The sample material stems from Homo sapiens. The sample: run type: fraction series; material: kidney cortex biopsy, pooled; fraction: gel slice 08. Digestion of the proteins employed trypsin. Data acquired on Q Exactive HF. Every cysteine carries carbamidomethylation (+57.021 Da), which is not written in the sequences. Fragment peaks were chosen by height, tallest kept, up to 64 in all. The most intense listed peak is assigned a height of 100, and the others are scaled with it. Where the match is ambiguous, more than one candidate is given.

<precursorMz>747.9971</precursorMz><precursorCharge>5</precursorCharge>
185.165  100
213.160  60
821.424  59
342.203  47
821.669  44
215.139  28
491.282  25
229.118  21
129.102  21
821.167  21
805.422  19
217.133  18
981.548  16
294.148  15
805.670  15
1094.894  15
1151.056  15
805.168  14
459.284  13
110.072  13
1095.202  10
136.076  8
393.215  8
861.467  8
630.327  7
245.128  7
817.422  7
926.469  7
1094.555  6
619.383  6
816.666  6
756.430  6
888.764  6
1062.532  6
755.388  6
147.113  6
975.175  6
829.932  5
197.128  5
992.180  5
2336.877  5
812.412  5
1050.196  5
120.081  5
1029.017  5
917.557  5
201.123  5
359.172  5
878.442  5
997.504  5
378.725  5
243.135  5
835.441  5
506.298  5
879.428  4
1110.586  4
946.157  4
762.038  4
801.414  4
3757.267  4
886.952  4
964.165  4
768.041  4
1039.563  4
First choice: IVEIPFNSTNKYQLSIHKNPNTSEPQHLLVM[+15.9949]K
Estimated confidence: confident, 99%
Monoisotopic mass: 3734.9454 Da
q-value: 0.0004
Source protein: Sodium/potassium-transporting ATPase subunit alpha-1 (ATP1A1, P05023)
Species: Homo sapiens
Precursor neutral mass: 3734.949 Da
Residues whose order the peaks leave open: I1-V2, P5-N7, T9-I16, H17-K18, P20-S23, P25-Q26
Annotated peaks:
110.072 → imm. H
120.081 → imm. F
129.102 → y1-H2O
136.076 → imm. Y
147.113 → y1
185.165 → a2
201.123 → int(LS)
213.160 → b2
215.139 → int(EI-CO)
217.133 → int(PF-CO)
229.118 → int(VE)
243.135 → int(EI)
245.128 → int(PF)
294.148 → y2
342.203 → b3
359.172 → int(PFN)
378.725 → y6++
393.215 → y3
459.284 → y8-CH4SO++
491.282 → y8++
506.298 → y4
619.383 → y5
630.327 → y16+++
755.388 → y13++
756.430 → y6
812.412 → y14++
917.557 → y8-CH4SO
946.157 → y24+++
975.175 → y25+++
981.548 → y8
1094.555 → y28+++
1094.894 → y28+++ M+1
1110.586 → y9